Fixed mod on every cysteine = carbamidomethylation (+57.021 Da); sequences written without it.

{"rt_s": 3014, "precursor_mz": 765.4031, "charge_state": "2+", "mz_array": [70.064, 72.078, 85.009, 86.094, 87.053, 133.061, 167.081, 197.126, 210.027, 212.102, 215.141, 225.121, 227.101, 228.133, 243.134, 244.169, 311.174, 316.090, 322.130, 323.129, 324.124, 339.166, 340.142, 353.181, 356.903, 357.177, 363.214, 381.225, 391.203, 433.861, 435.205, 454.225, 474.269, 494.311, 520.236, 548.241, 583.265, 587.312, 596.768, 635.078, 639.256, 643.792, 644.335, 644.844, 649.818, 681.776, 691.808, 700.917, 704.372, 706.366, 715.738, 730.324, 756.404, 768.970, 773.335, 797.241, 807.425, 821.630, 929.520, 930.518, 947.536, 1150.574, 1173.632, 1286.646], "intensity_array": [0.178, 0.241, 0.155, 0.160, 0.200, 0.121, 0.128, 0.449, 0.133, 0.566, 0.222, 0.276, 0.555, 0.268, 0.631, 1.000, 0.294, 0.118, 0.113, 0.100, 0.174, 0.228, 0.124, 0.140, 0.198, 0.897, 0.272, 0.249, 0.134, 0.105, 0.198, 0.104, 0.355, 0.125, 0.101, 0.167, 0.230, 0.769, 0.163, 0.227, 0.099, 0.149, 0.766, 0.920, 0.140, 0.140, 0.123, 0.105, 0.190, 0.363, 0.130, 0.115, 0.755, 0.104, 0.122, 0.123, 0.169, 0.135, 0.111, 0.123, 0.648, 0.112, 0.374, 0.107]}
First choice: EINPEPQLDIHPK
Certainty: 0.99
Also possible: none found
Molecular formula: C68H108N18O22
Calculated mass: 1528.7886 Da
Precursor error: +2.0 ppm
Cleavages seen: 7 of 12
Organism: Haloferax mediterranei
Fragment annotation: 70.06 is imm(P) | 86.09 is imm(L/I) | 212.10 is int NP | 215.14 is a2 | 225.12 is b2-H2O | 227.10 is int PE | 228.13 is int IN | 243.13 is b2 | 244.17 is y2 | 339.17 is b3-H2O | 357.18 is b3 | 363.21 is y3-H2O | 381.23 is y3 | 454.23 is b4 | 474.27 is y8(2+) | 494.31 is y4 | 583.27 is b5 | 587.31 is y10(2+) | 644.34 is y11(2+) | 704.37 is int PQLDIH | 756.40 is precursor-H2O(2+) | 929.52 is y8-H2O | 930.52 is y8-NH3 | 947.54 is y8 | 1173.63 is y10 | 1286.65 is b11

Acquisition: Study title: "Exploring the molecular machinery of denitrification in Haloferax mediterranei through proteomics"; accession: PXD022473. Organism: Haloferax mediterranei ATCC 33500. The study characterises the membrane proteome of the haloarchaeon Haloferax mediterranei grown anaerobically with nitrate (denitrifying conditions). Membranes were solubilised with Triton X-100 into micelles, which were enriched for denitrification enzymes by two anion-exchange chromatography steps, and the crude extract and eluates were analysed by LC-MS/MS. Conditions of this sample: strain: R-4 (ATCC 33500); material: membrane fraction (detergent micelles); genotype: wild type; treatment: anaerobic with 50 mM nitrate (denitrifying); time: 6 days anaerobic incubation; medium: 20% salt water with 0.5% yeast extract; extract: Triton X-100 solubilised membrane proteins; method: reversed-phase peptide LC, positive ESI QTOF, Auto MS/MS. The proteins had been digested by trypsin. How were the ions fragmented? By CID.